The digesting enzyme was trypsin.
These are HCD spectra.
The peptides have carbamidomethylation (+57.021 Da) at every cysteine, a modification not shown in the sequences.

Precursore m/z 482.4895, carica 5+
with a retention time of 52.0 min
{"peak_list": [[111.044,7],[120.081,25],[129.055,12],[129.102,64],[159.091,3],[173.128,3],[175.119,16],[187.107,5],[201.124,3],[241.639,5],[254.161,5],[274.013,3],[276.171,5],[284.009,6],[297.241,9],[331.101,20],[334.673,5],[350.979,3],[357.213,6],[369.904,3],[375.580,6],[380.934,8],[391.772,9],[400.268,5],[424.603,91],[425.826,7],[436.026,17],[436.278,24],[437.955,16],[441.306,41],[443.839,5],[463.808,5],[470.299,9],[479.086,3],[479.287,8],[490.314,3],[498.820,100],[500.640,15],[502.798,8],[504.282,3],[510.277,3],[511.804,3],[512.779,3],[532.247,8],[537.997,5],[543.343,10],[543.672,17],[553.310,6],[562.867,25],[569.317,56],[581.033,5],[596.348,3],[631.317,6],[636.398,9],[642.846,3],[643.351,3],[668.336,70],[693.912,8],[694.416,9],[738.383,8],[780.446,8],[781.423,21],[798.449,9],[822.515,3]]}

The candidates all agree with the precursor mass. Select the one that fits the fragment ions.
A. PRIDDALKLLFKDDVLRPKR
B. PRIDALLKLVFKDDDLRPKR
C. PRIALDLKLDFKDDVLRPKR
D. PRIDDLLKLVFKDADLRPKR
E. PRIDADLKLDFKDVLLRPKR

Choice E (PRIDADLKLDFKDVLLRPKR). Match counts for b and y ions: 12 for A, 5 for B, 3 for C, 4 for D and 22 for E.

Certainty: confident, 99%
Peak annotations:
y1 +R 175.119
y3 +PK 400.268
y6^2+ +LLR 391.772
y7^2+ +V 441.306
y8^2+ +D 498.820
y9^2+ +K 562.867
y9^3+ 375.580
y10^2+ +F 636.398
y10^3+ 424.603
y11^2+ +D 693.912
y12^3+ +L 500.640
y13^3+ +K 543.343
y14^3+ +L 581.033
b2 +PR 254.161
b4^2+ +ID 241.639
b5 +A 553.310
b6 +D 668.336
b6^2+ 334.673
b7 +L 781.423
b9^2+ +KL 511.804
b10^2+ +D 569.317
b11^2+ +F 642.846
b9-H2O^2+ 502.798
p-NH3^5+ 479.086
internal FK 276.171
internal DLK 357.213
internal DLKL 470.299
internal KLDF 504.282
F immonium 120.081
p-NH3^5+ M+1 479.287
y13^3+ M+1 543.672
b11^2+ M+1 643.351
y11^2+ M+1 694.416